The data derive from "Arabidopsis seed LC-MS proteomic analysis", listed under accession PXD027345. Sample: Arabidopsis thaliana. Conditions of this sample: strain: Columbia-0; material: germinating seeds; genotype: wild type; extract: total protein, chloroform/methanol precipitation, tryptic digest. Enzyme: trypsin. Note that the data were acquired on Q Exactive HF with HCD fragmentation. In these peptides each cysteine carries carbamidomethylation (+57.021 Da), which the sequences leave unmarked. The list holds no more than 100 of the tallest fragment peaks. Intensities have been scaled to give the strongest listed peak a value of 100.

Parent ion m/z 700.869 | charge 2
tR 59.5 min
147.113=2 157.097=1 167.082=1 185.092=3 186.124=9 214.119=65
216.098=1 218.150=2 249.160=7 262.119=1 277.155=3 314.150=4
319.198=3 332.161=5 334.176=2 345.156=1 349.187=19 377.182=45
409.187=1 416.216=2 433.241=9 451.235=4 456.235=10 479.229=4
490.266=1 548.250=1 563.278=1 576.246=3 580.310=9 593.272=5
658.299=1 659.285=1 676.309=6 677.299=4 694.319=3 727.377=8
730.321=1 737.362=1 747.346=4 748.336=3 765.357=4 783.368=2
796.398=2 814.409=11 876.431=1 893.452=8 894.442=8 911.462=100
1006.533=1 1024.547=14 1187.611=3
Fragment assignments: 147.11 [y1 +K]; 218.15 [y2 +A]; 319.20 [y3 +T]; 433.24 [y4 +N]; 580.31 [y5 +F]; 727.38 [y6 +F]; 814.41 [y7 +S]; 911.46 [y8 +P]; 456.24 [y8++]; 1024.55 [y9 +L]; 1187.61 [y10 +Y]; 214.12 [b2 +(carb)-GL]; 377.18 [b3 +Y]; 490.27 [b4 +L]; 416.22 [y4-NH3]; 563.28 [y5-NH3]; 796.40 [y7-H2O]; 893.45 [y8-H2O]; 894.44 [y8-NH3]; 1006.53 [y9-H2O]; 186.12 [a2]; 349.19 [a3]; 157.10 [PS-CO internal]; 167.08 [PS-H2O internal]; 185.09 [PS internal]; 216.10 [NT internal]; 249.16 [LY-CO internal]; 262.12 [FN internal]; 277.16 [LY internal]; 314.15 [PSF-H2O internal]; 332.16 [PSF internal]; 409.19 [FFN internal]; 479.23 [PSFF internal]; 593.27 [PSFFN internal]; 694.32 [PSFFNT internal]
Call: (carb)-GLYLPSFFNTAK
Match probability: 90%
Modified residues: carbamylation on the N-terminus; Explained intensity: 90%; Cleavages seen: 10 of 11